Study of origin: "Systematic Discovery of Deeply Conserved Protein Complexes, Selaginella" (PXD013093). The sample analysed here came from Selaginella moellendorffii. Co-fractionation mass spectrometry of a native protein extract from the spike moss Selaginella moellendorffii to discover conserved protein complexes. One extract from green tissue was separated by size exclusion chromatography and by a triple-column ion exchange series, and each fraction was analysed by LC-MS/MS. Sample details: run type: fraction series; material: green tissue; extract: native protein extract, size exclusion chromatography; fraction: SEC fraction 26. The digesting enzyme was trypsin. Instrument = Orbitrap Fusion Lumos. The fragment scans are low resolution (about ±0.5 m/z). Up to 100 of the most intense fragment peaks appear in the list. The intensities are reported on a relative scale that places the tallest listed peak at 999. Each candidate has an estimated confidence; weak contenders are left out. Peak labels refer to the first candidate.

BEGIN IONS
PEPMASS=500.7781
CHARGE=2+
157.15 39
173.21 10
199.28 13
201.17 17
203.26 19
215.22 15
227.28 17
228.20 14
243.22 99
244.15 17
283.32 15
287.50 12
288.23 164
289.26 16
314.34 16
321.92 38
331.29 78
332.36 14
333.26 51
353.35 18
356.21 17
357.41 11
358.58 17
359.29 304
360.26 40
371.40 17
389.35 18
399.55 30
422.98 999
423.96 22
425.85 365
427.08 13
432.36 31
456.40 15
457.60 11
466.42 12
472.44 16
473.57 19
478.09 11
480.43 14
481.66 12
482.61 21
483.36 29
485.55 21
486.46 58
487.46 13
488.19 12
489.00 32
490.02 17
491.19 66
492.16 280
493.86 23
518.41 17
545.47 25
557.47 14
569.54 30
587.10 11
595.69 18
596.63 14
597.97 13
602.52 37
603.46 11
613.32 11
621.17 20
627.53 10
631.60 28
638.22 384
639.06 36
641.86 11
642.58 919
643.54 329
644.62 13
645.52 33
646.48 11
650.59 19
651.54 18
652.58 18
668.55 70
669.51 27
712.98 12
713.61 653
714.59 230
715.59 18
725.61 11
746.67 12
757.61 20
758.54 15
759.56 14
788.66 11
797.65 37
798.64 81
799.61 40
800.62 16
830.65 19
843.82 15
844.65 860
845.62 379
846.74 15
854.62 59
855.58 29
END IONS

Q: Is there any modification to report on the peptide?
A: No, none to report.

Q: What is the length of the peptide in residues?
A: 10 amino acid residues.

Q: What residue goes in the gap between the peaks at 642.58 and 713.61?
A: Difference 71.03, in line with alanine (A) (residue mass 71.04).

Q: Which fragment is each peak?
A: 157.15 is b(2) | 288.23 is b(3) | 321.92 is y(6)++ | 331.29 is a(4) | 333.26 is y(3) | 359.29 is b(4) | 360.26 is b(4) 13C | 422.98 is y(8)++ | 432.36 is y(4) | 492.16 is precursor-H2O++ | 545.47 is y(5) | 569.54 is b(6) | 642.58 is y(6) | 643.54 is y(6) 13C | 668.55 is b(7) | 669.51 is b(7) 13C | 713.61 is y(7) | 714.59 is y(7) 13C | 844.65 is y(8) | 845.62 is y(8) 13C | 854.62 is b(9) | 855.58 is b(9) 13C

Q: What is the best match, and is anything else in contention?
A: GVMAPLVGEK - confident, 99%

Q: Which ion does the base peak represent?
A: m/z 422.98 is labelled y(8)++, which refers to the last 8 residues (MAPLVGEK), charge 2+.

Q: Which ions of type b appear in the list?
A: b2, b3, b4, b6, b7 and b9.

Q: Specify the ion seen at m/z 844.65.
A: The peak at m/z 844.65 is y(8): the last 8 residues (MAPLVGEK), charge 1+.

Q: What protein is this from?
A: Enoyl reductase (ER) domain-containing protein (SELMODRAFT_271100, D8RU69), residues 302 to 311 (shared; other genes: 1).